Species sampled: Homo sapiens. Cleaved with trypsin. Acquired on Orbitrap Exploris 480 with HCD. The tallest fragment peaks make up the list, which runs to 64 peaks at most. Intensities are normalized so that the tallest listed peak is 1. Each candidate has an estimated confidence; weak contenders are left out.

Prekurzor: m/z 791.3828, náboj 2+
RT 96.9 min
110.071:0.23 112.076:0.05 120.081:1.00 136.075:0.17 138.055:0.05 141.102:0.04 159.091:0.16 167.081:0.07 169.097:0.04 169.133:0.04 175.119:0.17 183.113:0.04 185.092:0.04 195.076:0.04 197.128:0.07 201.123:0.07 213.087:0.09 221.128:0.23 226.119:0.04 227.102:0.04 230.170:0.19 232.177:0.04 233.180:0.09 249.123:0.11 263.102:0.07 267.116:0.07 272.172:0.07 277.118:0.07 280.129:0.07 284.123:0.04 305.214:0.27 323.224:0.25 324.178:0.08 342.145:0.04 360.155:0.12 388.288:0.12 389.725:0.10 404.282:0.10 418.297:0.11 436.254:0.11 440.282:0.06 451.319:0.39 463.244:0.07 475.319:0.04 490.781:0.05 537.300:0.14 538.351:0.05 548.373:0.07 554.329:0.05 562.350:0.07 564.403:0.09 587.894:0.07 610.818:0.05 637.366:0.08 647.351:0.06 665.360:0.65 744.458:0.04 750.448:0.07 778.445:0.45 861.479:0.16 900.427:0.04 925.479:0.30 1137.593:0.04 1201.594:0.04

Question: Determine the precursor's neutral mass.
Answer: 1580.751 Da, where the mass equals 2 times (m/z − 1.00728).

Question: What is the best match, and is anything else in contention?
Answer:
1. [TMTpro]-MTQIM[Oxidation]FETFN (prob. 0.99)

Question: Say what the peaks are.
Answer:
F immonium	120.081
y2-NH3	263.102
y2	280.129
cleaved tag	305.214
b1	436.254
b2	537.300
a3	637.366
b3-H2O	647.351
b3	665.360
a4	750.448
b4	778.445
b5-CH4SO	861.479
b5	925.479
b7-CH4SO	1137.593
b7	1201.594

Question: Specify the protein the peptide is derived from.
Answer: Actin, cytoplasmic 2 (ACTG1, P63261), residues 119 to 128; number of other genes with the same peptide: 10.

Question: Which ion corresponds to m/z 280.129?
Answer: It is y2 at m/z 280.129: the last 2 residues (FN), charge 1+.